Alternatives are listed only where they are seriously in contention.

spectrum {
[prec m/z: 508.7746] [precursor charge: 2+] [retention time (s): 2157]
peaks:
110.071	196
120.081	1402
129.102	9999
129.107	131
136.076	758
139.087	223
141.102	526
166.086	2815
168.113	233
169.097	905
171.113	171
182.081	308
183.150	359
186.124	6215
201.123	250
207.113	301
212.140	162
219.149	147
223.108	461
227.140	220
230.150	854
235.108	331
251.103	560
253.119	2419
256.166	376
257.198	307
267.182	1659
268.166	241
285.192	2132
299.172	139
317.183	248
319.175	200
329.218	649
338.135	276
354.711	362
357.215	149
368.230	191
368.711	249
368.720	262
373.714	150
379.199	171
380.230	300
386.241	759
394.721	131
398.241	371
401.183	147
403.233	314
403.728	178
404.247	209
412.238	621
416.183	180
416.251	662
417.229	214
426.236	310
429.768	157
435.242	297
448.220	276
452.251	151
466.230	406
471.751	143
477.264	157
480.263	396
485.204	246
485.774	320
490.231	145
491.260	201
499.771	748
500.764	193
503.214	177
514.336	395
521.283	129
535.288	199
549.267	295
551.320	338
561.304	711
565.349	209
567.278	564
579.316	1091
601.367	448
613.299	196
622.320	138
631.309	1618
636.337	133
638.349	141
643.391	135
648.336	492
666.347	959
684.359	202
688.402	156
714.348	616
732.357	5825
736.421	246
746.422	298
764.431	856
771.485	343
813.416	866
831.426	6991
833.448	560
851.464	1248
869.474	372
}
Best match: GKVTKSYSF
How sure: very high, 99%
Intensity explained: 65%; Bond coverage: 8 of 8; Organism: Homo sapiens; Precursor neutral mass: 1015.535 Da
Annotated peaks: 166.086 -> y1; 253.119 -> y2; 416.183 -> y3; 503.214 -> y4; 631.309 -> y5; 732.357 -> y6; 831.426 -> y7; 480.263 -> y8++; 186.124 -> b2; 285.192 -> b3; 386.241 -> b4; 514.336 -> b5; 601.367 -> b6; 764.431 -> b7; 851.464 -> b8; 426.236 -> b8++; 235.108 -> y2-H2O; 485.204 -> y4-H2O; 613.299 -> y5-H2O; 714.348 -> y6-H2O; 813.416 -> y7-H2O; 471.751 -> y8-NH3++; 168.113 -> b2-H2O; 169.097 -> b2-NH3; 267.182 -> b3-H2O; 268.166 -> b3-NH3; 368.230 -> b4-H2O; 746.422 -> b7-H2O; 373.714 -> b7-H2O++; 833.448 -> b8-H2O; 417.229 -> b8-H2O++; 257.198 -> a3; 499.771 -> prec-H2O++; 201.123 -> internal VT; 212.140 -> internal TK-H2O; 223.108 -> internal SY-CO; 230.150 -> internal TK; 251.103 -> internal SY; 299.172 -> internal TKS-H2O; 317.183 -> internal TKS; 329.218 -> internal KVT; 338.135 -> internal SYS; 379.199 -> internal KSY; 416.251 -> internal VTKS; 466.230 -> internal KSYS; 120.081 -> imm. F; 136.076 -> imm. Y

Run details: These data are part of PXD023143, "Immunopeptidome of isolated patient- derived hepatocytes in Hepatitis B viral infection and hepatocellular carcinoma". The material is from Homo sapiens. The sample: extract: HLA-I bound peptides (immunoprecipitation). Protease: none. Instrument and fragmentation method: Orbitrap Fusion Lumos, HCD.